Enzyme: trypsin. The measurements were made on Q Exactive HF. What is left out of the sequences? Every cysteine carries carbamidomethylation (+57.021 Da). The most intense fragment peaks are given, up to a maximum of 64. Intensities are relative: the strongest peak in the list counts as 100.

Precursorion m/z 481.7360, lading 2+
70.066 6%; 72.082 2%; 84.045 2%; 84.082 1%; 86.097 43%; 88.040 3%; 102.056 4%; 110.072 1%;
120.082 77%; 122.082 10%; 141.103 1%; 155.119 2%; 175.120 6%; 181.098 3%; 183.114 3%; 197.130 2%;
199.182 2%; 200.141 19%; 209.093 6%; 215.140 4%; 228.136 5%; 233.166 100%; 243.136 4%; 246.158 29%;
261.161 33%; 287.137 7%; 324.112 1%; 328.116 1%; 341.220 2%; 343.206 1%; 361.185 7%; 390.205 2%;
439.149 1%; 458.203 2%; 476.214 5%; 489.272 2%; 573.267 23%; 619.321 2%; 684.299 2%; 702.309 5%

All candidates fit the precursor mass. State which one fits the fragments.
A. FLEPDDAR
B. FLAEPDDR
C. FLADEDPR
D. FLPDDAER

Answer: A (FLEPDDAR). b and y ion matches: 9 for A, 3 for B, 3 for C and 3 for D.

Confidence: 99%
Assigned peaks: Imm-P = 70.066; Imm-E-H2O = 84.045; Imm-L/I = 86.097; Imm-D = 88.040; Imm-E = 102.056; Imm-F = 120.082; y(1) = 175.120; LE-CO internal = 215.140; a(2) = 233.166; LE internal = 243.136; y(2) = 246.158; b(2) = 261.161; y(5)^2+ = 287.137; PDD internal = 328.116; y(3) = 361.185; b(3) = 390.205; y(4)-H2O = 458.203; y(4) = 476.214; y(5) = 573.267; y(6)-H2O = 684.299; y(6) = 702.309